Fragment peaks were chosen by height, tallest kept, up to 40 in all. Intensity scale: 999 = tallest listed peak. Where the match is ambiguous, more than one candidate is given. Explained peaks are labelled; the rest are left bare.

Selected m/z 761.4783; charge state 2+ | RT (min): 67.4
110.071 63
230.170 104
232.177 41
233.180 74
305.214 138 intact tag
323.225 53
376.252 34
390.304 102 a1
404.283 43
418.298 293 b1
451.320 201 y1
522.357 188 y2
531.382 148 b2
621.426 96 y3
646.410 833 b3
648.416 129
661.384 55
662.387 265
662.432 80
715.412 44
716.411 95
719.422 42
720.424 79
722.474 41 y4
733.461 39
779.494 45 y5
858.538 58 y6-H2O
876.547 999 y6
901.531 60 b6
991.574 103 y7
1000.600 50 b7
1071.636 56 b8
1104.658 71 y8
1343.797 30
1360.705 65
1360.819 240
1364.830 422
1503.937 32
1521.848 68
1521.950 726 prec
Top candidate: (tmtpro)-LLDPGTVAK(tmtpro)
Conf.: firm
Modifications: a TMTpro tag on the N-terminus and a TMTpro tag on K9
Error: -0.2 ppm
Species: Rattus norvegicus

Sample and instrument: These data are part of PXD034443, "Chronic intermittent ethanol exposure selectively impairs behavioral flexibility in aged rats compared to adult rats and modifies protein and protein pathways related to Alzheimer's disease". The sample is from Rattus norvegicus. Conditions of this sample: material: hippocampus; time: aged (70 weeks old at start); tmt mix: ethanol gavage and water gavage rats; fraction: 12. Proteolytic enzyme: trypsin. Acquisition was done on Q Exactive HF.